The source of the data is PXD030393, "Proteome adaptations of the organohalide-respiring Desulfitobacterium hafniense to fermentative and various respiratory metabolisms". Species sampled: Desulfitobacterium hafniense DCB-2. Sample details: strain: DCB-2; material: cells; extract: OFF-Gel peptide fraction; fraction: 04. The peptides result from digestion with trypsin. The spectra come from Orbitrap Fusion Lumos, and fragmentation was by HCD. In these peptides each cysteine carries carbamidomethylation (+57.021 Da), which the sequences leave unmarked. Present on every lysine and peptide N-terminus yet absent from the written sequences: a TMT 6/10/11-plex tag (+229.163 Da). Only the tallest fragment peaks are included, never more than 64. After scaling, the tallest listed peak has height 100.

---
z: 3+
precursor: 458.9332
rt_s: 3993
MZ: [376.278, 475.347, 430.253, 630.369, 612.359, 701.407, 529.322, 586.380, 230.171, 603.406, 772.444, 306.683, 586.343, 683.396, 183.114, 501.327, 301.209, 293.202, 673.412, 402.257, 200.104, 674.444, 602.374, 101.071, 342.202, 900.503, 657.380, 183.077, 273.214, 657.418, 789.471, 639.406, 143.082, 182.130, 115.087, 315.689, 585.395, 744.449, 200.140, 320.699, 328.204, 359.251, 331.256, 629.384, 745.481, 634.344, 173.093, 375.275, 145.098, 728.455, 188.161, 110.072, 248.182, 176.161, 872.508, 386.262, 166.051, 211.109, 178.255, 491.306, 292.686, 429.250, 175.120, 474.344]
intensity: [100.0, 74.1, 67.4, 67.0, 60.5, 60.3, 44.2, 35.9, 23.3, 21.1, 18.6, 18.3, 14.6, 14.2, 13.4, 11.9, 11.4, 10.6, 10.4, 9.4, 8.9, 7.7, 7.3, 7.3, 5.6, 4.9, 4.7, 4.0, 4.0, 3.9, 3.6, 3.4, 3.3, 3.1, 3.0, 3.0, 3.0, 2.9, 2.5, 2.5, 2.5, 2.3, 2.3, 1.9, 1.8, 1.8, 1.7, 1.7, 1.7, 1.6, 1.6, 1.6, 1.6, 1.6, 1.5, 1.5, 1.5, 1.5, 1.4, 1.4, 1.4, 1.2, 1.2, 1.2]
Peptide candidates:
  EFQIHDK | 80%
Precursor neutral mass: 1373.778 Da
Marked peaks: {"y1 +K": 376.278, "y2 +D": 491.306, "b3 +EFQ": 634.344, "y1-NH3": 359.251, "imm Q": 101.071, "imm H": 110.072, "intact tag": 230.171}
Probably co-isolated: AEVTAAQVK, 3+, precursor 458.95. Ions: b2 430.253, y2 475.347, b3 529.322, y3 603.406, b4 630.369, y4 674.444, b5 701.407, y5 745.481, b6 772.444, b7 900.503